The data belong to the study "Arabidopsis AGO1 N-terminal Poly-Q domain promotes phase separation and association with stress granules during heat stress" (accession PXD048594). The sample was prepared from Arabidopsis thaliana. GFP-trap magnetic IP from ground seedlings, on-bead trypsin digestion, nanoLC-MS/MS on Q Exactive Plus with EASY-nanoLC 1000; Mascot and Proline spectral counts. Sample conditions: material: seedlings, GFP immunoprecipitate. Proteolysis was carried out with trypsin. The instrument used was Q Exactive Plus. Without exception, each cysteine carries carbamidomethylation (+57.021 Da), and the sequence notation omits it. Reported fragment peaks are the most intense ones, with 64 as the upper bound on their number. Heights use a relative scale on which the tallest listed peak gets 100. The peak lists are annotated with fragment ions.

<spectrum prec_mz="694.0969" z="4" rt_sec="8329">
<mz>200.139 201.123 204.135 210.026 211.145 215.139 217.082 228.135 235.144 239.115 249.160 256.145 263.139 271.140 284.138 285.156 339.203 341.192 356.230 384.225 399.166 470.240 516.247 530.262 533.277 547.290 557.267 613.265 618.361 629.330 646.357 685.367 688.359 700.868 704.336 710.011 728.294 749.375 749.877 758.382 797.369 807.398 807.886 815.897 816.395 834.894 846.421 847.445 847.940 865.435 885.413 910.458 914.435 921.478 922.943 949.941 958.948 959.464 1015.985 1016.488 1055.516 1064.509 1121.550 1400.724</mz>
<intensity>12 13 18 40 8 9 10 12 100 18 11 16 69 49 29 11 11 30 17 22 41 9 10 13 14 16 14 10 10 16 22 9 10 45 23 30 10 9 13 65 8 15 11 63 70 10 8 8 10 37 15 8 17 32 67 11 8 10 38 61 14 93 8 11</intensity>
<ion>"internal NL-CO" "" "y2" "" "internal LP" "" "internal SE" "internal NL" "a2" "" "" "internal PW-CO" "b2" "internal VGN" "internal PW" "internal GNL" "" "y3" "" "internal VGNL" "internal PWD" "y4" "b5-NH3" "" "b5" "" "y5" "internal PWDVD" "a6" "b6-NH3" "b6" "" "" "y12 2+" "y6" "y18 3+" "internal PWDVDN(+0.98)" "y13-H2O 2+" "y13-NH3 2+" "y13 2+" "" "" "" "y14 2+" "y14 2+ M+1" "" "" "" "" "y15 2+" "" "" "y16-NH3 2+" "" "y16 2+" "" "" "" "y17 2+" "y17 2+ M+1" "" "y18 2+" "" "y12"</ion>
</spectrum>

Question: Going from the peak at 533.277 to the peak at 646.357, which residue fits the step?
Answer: Between the peaks lies a gap of 113.080, matching leucine or isoleucine (L/I), for which the residue mass is 113.084.

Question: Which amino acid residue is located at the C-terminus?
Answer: It is lysine (K).

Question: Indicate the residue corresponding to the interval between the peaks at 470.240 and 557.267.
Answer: A gap of 87.027 fits serine (S), residue mass 87.032.

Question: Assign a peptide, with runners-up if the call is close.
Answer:
  VYVGNLPWDVDN(+0.98)GRLEQLFSEHGK (confidence 0.99)